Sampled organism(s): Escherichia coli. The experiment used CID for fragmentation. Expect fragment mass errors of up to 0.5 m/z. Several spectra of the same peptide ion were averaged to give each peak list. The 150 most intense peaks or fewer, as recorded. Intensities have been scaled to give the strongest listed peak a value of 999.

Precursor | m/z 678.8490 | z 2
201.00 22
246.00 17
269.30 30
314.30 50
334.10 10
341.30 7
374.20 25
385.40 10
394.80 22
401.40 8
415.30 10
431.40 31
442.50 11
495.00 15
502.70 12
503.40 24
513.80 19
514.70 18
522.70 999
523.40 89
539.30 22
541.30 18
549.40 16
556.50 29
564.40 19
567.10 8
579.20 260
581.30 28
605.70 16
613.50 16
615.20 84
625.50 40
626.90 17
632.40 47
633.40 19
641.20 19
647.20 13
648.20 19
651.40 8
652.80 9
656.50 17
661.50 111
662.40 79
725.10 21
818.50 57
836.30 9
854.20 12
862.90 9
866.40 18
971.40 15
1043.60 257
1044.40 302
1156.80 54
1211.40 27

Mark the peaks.
374.20 -> y3 +QAR, 503.40 -> y4 +E, 632.40 -> y5 +E, 818.50 -> y6 +W, 1043.60 -> y8 +PQ, 522.70 -> y8²⁺, 1156.80 -> y9 +I, 579.20 -> y9²⁺, 201.00 -> b2 +TV, 314.30 -> b3 +I, 539.30 -> b5 +PQ, 615.20 -> y5-NH3, 633.40 -> y5 iso1

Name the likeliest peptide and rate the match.
- TVIPQWEEQAR (99%)